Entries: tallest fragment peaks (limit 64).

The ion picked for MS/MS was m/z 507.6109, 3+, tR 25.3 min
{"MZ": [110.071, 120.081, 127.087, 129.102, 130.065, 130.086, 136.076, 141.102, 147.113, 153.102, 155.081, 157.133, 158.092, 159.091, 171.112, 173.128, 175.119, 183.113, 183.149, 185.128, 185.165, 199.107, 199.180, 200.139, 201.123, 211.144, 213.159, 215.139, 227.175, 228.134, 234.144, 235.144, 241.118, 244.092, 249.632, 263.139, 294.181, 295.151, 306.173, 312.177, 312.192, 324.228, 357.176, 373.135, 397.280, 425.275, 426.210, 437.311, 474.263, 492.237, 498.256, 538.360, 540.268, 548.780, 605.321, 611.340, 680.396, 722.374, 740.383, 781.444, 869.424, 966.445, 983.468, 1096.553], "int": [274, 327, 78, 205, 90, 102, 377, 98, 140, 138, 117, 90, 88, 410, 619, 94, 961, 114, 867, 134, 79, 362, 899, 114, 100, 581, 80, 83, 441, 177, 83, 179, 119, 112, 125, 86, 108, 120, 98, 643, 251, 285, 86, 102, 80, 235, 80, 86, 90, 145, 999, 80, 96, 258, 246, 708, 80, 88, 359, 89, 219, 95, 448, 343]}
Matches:
#1 TPIILNEELWHR: high, 99%
Molecular formula: C70H109N19O19
Calculated monoisotopic mass: 1519.8147 Da
Mass error: -2.5 ppm
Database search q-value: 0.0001
Observed mass: 1519.811 Da
Order taken from the database: T1-P2
Interpreted peaks:
- 110.071: Imm-H
- 158.092: y1-NH3
- 159.091: Imm-W
- 171.112: a2
- 175.119: y1
- 183.149: internal PI-CO
- 199.107: b2
- 199.180: internal II-CO
- 200.139: internal LN-CO
- 211.144: internal PI
- 227.175: internal II
- 228.134: internal LN
- 241.118: y3-NH3^2
- 244.092: internal NE
- 249.632: y3^2
- 294.181: b3-H2O
- 295.151: y2-NH3
- 306.173: y4^2
- 312.177: y2
- 312.192: b3
- 324.228: internal PII
- 357.176: internal LNE
- 373.135: internal NEE
- 397.280: a4
- 425.275: b4
- 426.210: y6-H2O^2
- 437.311: internal PIIL
- 492.237: y7^2
- 498.256: y3
- 538.360: b5
- 540.268: y8-NH3^2
- 548.780: y8^2
- 605.321: y9^2
- 611.340: y4
- 680.396: internal PIILNE
- 722.374: y5-H2O
- 740.383: y5
- 781.444: b7
- 869.424: y6
- 966.445: y7-NH3
- 983.468: y7
- 1096.553: y8

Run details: A cellulose-degrading, methane-producing microbial consortium (SEM1b) enriched from a biogas reactor was grown on spruce cellulose and sampled over its life cycle at eight time points in triplicate flasks. Metaproteomics, with metatranscriptomics and metabolomics, was used to estimate absolute protein and RNA levels and protein-to-RNA ratios per population over time. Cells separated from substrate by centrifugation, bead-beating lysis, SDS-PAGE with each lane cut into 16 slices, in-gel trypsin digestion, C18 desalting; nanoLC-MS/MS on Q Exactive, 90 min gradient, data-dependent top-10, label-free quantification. Conditions of this sample: organism: SEM1b microbial consortium (Ruminiclostridium thermocellum, Coprothermobacter proteolyticus, Methanothermobacter thermautotrophicus and others); material: cells from culture; medium: spruce cellulose medium; time: 18 h. Enzyme used for proteolysis: trypsin. Tandem mass spectra were obtained on Q Exactive by means of HCD fragmentation.